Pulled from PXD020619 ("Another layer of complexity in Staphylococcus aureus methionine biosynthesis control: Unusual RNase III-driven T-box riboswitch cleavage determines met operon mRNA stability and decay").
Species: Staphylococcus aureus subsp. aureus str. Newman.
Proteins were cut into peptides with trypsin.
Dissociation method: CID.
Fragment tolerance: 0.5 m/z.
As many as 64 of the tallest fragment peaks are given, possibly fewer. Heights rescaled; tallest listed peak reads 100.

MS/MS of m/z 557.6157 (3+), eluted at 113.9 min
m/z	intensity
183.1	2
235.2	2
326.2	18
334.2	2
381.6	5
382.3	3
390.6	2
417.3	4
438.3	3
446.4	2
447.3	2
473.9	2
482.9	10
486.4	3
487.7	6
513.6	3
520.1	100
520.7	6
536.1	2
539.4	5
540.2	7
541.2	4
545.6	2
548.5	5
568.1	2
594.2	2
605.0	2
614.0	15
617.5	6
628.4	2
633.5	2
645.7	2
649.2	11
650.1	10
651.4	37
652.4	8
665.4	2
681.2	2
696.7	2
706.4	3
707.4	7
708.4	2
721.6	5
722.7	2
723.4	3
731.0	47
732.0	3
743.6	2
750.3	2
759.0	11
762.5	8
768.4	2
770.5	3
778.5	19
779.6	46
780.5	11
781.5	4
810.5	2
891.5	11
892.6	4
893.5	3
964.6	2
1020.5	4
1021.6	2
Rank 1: M[Oxidation]LLLYEAGIGTC[Carbamidomethyl]WK
Estimated confidence: 99%
Close rivals: none
Formula: C76H119N17O21S2
Calculated mass: 1669.8208 Da
Precursor error: +2.7 ppm
Matched intensity: 27%
Bonds covered: 4 of 13
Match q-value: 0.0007
Species: Staphylococcus aureus
Assignments:
183.1	2	?
235.2	2	?
326.2	18	y(5)++ or b(5)++
334.2	2	?
381.6	5	?
382.3	3	?
390.6	2	?
417.3	4	?
438.3	3	?
446.4	2	?
447.3	2	?
473.9	2	?
482.9	10	?
486.4	3	?
487.7	6	?
513.6	3	?
520.1	100	?
520.7	6	?
536.1	2	?
539.4	5	b(10)++
540.2	7	?
541.2	4	?
545.6	2	?
548.5	5	?
568.1	2	?
594.2	2	?
605.0	2	?
614.0	15	?
617.5	6	?
628.4	2	?
633.5	2	?
645.7	2	?
649.2	11	y(11)++
650.1	10	?
651.4	37	y(5)+
652.4	8	y(5)+ iso1
665.4	2	?
681.2	2	?
696.7	2	?
706.4	3	?
707.4	7	?
708.4	2	?
721.6	5	?
722.7	2	?
723.4	3	?
731.0	47	?
732.0	3	?
743.6	2	?
750.3	2	?
759.0	11	?
762.5	8	?
768.4	2	?
770.5	3	?
778.5	19	?
779.6	46	b(6)+
780.5	11	b(6)+ iso1
781.5	4	?
810.5	2	?
891.5	11	?
892.6	4	?
893.5	3	?
964.6	2	?
1020.5	4	b(9)+
1021.6	2	?